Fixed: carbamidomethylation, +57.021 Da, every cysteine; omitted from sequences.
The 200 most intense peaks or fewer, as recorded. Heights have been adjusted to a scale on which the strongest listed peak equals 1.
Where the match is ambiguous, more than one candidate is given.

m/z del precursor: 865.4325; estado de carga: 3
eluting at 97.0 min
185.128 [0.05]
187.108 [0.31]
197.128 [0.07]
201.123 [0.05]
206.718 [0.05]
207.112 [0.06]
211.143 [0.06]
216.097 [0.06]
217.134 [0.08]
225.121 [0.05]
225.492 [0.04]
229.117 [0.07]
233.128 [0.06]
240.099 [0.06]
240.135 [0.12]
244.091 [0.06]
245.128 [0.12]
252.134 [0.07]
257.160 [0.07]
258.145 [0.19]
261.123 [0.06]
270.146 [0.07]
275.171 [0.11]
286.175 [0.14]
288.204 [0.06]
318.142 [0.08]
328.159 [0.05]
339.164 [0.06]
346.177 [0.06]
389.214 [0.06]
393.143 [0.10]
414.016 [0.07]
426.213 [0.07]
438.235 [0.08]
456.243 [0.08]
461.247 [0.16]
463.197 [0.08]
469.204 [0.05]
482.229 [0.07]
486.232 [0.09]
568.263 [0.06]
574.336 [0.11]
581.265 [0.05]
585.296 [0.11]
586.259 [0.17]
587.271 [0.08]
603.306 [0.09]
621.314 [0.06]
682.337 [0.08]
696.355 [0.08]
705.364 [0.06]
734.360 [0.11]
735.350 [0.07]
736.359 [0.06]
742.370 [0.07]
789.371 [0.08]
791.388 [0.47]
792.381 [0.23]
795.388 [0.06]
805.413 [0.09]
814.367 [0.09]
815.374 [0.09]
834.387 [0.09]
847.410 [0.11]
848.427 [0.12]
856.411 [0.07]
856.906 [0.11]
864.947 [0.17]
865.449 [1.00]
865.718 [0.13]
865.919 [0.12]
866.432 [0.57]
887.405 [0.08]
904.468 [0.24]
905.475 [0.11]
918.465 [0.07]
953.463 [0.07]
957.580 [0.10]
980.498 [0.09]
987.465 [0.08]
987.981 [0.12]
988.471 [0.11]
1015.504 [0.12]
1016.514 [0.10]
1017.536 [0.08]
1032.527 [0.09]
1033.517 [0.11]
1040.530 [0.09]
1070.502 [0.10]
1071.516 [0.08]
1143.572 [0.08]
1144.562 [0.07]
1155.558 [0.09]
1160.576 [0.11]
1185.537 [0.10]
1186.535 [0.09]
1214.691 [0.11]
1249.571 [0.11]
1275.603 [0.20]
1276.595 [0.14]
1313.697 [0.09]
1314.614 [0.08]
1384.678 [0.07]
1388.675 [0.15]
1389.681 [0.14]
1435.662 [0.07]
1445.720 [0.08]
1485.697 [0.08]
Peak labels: 275.17 = y2; 461.25 = y3; 574.34 = y4; 734.36 = y5; 791.39 = y6; 904.47 = y7; 1032.53 = y8; 1160.58 = y9; 1275.60 = y10; 1388.68 = y11; 987.47 = y17^2; 187.11 = b2; 286.18 = b3; 621.31 = b6; 257.16 = y2-H2O; 258.15 = y2-NH3; 1015.50 = y8-NH3; 1143.57 = y9-NH3; 456.24 = b5-H2O; 603.31 = b6-H2O; 346.18 = internal-TFP; 586.26 = internal-PMGSNV; 905.48 = y7+i; 1016.51 = y8-NH3+i; 1389.68 = y11+i
Sequences that fit:
1. SVVSTFPMGSNVLDQQLGCLWQK | 99%
Modified residues: only the fixed ones; Elemental formula: C114H180N30O35S2; Calculated monoisotopic mass: 2593.2669 Da; Precursor mass error: +3.4 ppm; Bonds covered: 13 of 22; Source protein: WD repeat-containing protein 1 (Wdr1, O88342); Position in protein: 267-289; Taxon: Mus musculus; Specificity: one end was not made by the enzyme

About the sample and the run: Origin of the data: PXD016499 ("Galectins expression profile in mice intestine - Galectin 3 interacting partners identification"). Sample source (organism): Mus musculus. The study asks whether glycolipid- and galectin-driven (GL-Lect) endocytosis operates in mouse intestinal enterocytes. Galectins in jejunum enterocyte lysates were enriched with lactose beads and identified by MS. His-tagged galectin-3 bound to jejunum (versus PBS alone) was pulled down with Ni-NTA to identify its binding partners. Recorded for this sample: strain: C57BL/6; material: jejunum enterocytes. The proteins were cleaved with trypsin. Frag. method: HCD.